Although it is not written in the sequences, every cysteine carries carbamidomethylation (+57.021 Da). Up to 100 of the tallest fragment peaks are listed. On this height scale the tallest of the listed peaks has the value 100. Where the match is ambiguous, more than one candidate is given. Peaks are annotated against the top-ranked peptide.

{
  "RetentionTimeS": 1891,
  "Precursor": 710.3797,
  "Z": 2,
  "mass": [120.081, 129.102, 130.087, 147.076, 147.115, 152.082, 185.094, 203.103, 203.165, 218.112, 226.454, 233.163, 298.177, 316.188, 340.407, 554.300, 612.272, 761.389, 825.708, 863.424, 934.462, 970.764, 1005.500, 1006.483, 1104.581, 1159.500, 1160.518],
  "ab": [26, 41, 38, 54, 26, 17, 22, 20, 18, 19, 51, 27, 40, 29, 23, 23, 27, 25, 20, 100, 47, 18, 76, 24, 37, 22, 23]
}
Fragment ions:
mz,ion
147.115,y1
863.424,y9
934.462,y10
1005.500,y11
1104.581,y12
203.103,b2
316.188,b3
129.102,y1-H2O
130.087,y1-NH3
185.094,b2-H2O
298.177,b3-H2O
120.081,immonium F
Rank 1: TTIVAAPASDAAGFK
Chance of being right: 90%
PTMs: none | Chemical formula: C63H102N16O21 | Precursor mass error: +3.0 ppm | Matched intensity: 56% | Measured neutral mass: 1418.745 Da | Termini: one end was not made by the enzyme

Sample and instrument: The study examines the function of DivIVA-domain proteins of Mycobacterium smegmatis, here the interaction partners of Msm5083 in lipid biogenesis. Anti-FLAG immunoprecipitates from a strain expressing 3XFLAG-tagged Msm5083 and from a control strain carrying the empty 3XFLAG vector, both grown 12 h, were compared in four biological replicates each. Conditions of this sample: organism: Mycobacterium smegmatis; material: cell lysate immunoprecipitate; treatment: anti-FLAG pull-down; time: 12 h growth. Cleaved with trypsin. Instrument = orbitrap; fragmentation = HCD.